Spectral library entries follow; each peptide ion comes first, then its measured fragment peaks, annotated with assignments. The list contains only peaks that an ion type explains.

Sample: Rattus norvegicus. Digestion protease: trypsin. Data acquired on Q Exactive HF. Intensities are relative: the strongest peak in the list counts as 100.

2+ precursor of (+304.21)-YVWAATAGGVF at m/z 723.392
<pre>
- 120.081 11 = imm(F)
- 136.076 2 = imm(Y)
- 145.097 5 = internal-AT-CO
- 155.081 7 = internal-AT-H2O
- 157.097 3 = internal-GV
- 159.092 13 = imm(W)
- 166.086 9 = y1
- 173.092 7 = internal-AT
- 186.087 4 = internal-AGG
- 214.119 4 = internal-GGV
- 226.118 14 = internal-AAT-H2O
- 230.113 4 = internal-TAG
- 244.129 2 = internal-AAT
- 258.123 2 = internal-WA
- 265.154 5 = y2
- 285.155 3 = internal-AGGV
- 287.135 4 = internal-TAGG
- 305.214 3 = tag ion
- 440.282 4 = a1
- 468.277 24 = b1
- 539.351 4 = a2
- 567.346 59 = b2
- 725.430 7 = a3
- 753.425 91 = b3
- 796.468 3 = a4
- 824.462 100 = b4
- 867.508 2 = a5
- 895.499 53 = b5
- 978.536 33 = b6-H2O
- 996.547 19 = b6
- 1049.573 10 = b7-H2O
- 1067.583 3 = b7
- 1106.595 5 = b8-H2O
- 1124.606 5 = b8
- 1153.632 2 = a9
- 1181.627 9 = b9
</pre>
Reliability: secure, 99%